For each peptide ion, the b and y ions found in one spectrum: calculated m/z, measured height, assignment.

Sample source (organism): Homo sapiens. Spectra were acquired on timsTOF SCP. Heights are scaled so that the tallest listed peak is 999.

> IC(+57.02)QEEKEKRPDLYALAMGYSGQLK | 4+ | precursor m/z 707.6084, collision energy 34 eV
```
260.197 | 999 = y2
274.122 | 807 = b2
388.255 | 86 = y3
402.181 | 355 = b3
442.221 | 643 = y8^2+
445.277 | 461 = y4
523.253 | 913 = b8^2+
532.309 | 500 = y5
601.303 | 682 = b9^2+
651.332 | 86 = y12^2+
695.372 | 384 = y6
707.343 | 538 = b11^2+
752.394 | 797 = y7
845.417 | 864 = b13^2+
880.935 | 711 = b14^2+
883.434 | 86 = y8
937.477 | 346 = b15^2+
954.471 | 788 = y9
972.996 | 538 = b16^2+
1038.516 | 461 = b17^2+
1045.498 | 509 = b8
```

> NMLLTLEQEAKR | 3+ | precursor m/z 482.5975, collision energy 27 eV
```
246.091 | 309 = b2
303.214 | 77 = y2
359.175 | 289 = b3
374.251 | 177 = y3
380.701 | 220 = y6^2+
437.243 | 386 = y7^2+
472.259 | 266 = b4
487.767 | 586 = y8^2+
503.294 | 359 = y4
544.309 | 999 = y9^2+
573.307 | 170 = b5
600.851 | 243 = y10^2+
631.352 | 112 = y5
760.395 | 150 = y6
873.479 | 150 = y7
974.527 | 135 = y8
```

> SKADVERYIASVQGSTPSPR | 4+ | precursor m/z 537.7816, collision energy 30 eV
```
216.134 | 252 = b2
228.632 | 407 = y4^2+
272.172 | 525 = y2
359.204 | 288 = y3
393.709 | 618 = b7^2+
402.198 | 103 = b4
415.212 | 402 = y8^2+
456.257 | 999 = y4
475.241 | 469 = b8^2+
501.267 | 201 = b5
531.783 | 324 = b9^2+
557.304 | 242 = y5
567.301 | 443 = b10^2+
610.817 | 180 = b11^2+
701.358 | 155 = y7
724.381 | 288 = b13^2+
786.410 | 51 = b7
873.960 | 113 = y16^2+
987.500 | 170 = b19^2+
```

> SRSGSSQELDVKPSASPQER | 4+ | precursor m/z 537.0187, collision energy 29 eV
```
238.117 | 540 = b5^2+
265.140 | 607 = y4^2+
281.633 | 594 = b6^2+
304.162 | 864 = y2
388.194 | 695 = b4
410.183 | 999 = b8^2+
432.220 | 304 = y3
436.217 | 526 = y8^2+
475.226 | 209 = b5
500.265 | 607 = y9^2+
524.239 | 371 = b10^2+
529.273 | 823 = y4
549.799 | 601 = y10^2+
562.258 | 155 = b6
607.312 | 338 = y11^2+
616.305 | 513 = y5
663.854 | 459 = y12^2+
687.342 | 817 = y6
690.317 | 331 = b7
728.376 | 317 = y13^2+
765.381 | 162 = b15^2+
774.374 | 135 = y7
819.359 | 371 = b8
871.427 | 500 = y8
879.437 | 61 = y16^2+
907.948 | 567 = y17^2+
932.443 | 81 = b9
999.522 | 297 = y9
1098.590 | 128 = y10
```